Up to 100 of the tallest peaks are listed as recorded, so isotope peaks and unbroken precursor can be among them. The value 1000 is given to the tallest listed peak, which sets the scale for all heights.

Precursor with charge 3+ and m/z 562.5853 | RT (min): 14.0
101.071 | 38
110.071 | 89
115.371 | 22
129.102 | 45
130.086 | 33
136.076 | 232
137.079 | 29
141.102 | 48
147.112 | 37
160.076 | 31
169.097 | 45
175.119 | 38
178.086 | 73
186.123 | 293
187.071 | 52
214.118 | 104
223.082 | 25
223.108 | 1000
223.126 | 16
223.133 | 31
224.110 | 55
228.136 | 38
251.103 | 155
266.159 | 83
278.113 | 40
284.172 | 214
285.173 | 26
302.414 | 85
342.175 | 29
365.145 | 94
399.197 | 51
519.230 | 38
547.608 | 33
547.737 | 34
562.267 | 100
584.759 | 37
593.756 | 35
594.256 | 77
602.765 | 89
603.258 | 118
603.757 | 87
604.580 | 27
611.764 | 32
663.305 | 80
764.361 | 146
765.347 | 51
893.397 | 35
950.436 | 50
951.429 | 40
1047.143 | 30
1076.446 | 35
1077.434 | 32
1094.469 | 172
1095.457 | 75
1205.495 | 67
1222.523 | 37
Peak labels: 101.07 [imm Q], 110.07 [imm H], 129.10 [y1-H2O], 130.09 [y1-NH3], 136.08 [imm Y], 137.08 [imm Y M+1], 147.11 [y1], 186.12 [int(NV-CO)], 187.07 [int(GE)], 214.12 [int(NV)], 223.11 [a2], 224.11 [a2 M+1], 228.14 [int(VQ)], 251.10 [b2], 266.16 [y2-H2O], 278.11 [int(YN)], 284.17 [y2], 285.17 [y2 M+1], 342.18 [int(NVQ)], 365.15 [b3], 399.20 [y3], 519.23 [y9²⁺], 547.74 [y10²⁺], 602.77 [y11-H2O²⁺], 603.26 [y11-NH3²⁺], 603.76 [y11-NH3²⁺ M+1], 611.76 [y11²⁺], 663.31 [y5], 764.36 [y6], 893.40 [y7], 950.44 [y8], 1076.45 [y10-H2O], 1077.43 [y10-NH3], 1094.47 [y10], 1205.50 [y11-NH3], 1222.52 [y11]
Rank 1: SYNVQGSGETTYDHK, high
Calculated monoisotopic mass: 1684.7329 Da
Bonds covered: 12 of 14
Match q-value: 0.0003
Organism: Homo sapiens

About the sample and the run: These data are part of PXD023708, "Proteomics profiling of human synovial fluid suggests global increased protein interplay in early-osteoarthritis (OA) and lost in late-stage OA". Source organism: Homo sapiens. Sample details: material: synovial fluid; clinical group: knee osteoarthritis. The proteins were cleaved with trypsin. Acquired on Q Exactive HF-X with HCD.